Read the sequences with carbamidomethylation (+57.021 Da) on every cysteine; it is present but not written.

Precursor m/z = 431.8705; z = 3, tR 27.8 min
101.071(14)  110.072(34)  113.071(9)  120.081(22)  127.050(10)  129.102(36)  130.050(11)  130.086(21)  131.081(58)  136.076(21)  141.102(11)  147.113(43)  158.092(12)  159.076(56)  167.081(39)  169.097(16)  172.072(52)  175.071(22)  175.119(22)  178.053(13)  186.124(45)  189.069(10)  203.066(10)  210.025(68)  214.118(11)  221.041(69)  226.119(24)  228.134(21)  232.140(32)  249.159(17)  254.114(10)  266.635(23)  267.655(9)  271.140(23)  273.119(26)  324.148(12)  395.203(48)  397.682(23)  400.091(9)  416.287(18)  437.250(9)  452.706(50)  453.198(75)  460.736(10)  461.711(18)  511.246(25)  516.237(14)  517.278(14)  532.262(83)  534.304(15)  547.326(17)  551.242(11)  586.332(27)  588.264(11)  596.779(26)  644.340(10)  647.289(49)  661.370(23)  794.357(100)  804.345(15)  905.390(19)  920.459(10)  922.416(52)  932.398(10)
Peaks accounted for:
mz,ion
175.119,y1 +R
232.140,y2 +G
395.203,y3 +Y
532.262,y4 +H
266.635,y4^2+
647.289,y5 +D
324.148,y5^2+
794.357,y6 +F
397.682,y6^2+
922.416,y7 +Q
461.711,y7^2+
511.246,y8^2+ +V
596.779,y10^2+ +GN
159.076,b2 +TG
273.119,b3 +N
158.092,y1-NH3
905.390,y7-NH3
452.706,y7-H2O^2+
453.198,y7-NH3^2+
588.264,y10-NH3^2+
551.242,b10-H2O^2+
131.081,a2
172.072,int(GN)
186.124,int(NV-CO)
214.118,int(NV)
228.134,int(VQ)
271.140,int(GNV)
101.071,imm(Q)
110.072,imm(H)
120.081,imm(F)
136.076,imm(Y)
Peptide matches:
1) TGNVQFDHYGR, 99%
Molecular formula: C56H80N18O18 | Theoretical neutral mass: 1292.5898 Da | Mass error: -0.1 ppm | Matched intensity: 62%

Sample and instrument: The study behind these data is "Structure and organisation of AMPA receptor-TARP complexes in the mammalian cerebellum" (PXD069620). Organism: Sus scrofa domesticus. Recorded for this sample: material: cerebellar synaptosome AMPA receptor complexes; treatment: GluA4 nanobody (Nb74) pull-down. Enzyme: trypsin. Spectra were acquired by HCD fragmentation; the instrument was Q Exactive Plus.